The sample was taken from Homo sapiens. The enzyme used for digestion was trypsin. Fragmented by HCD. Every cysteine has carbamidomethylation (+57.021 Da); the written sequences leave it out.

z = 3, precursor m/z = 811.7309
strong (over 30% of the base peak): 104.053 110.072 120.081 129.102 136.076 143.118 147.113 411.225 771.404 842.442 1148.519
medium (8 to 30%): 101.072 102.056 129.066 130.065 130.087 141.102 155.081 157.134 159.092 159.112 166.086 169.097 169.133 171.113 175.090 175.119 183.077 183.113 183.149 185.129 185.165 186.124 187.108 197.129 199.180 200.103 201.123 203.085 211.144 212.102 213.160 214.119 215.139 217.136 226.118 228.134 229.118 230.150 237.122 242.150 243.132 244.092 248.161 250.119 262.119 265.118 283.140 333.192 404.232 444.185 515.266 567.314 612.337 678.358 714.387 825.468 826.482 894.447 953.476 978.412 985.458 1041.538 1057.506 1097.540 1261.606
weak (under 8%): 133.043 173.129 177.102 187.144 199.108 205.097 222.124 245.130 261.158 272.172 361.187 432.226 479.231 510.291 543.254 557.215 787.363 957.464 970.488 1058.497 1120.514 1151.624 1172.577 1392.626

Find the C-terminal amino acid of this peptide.
The residue is lysine (K).

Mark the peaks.
- y1 +K, 147.113
- y2 +T, 248.161
- y3 +Y, 411.225
- y4 +V, 510.291
- y5 +G, 567.314
- y6 +F, 714.387
- y7 +G, 771.404
- y8 +A, 842.442
- y10 +AQ, 1041.538
- y11 +M, 1172.577
- b2 +GL, 171.113
- b7, 678.358
- b9 +FC, 985.458
- b10 +Y, 1148.519
- b11 +L, 1261.606
- y1-H2O, 129.102
- y1-NH3, 130.087
- y2-H2O, 230.150
- y9-NH3, 953.476
- b14-H2O^2, 787.363
- a2, 143.118
- a9, 957.464
- internal AG, 129.066
- internal MA-CO, 175.090
- internal GF-CO, 177.102
- internal AQ, 200.103
- internal LD-CO, 201.123
- internal MA, 203.085
- internal GF, 205.097
- internal LM-CO, 217.136
- internal LD, 229.118
- internal YT-CO, 237.122
- internal LM, 245.130
- internal GFG, 262.119
- internal YT, 265.118
- internal GFGV, 361.187
- internal YLMA, 479.231
- Imm-Q, 101.072
- Imm-M, 104.053
- Imm-H, 110.072
- Imm-F, 120.081
- Imm-C(cam), 133.043
- Imm-Y, 136.076

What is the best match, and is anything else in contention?
GLLDAAHFCYLMAQAGFGVYTK (high, 99%)

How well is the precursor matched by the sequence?
Computed m/z 811.7292, giving +2.1 ppm error.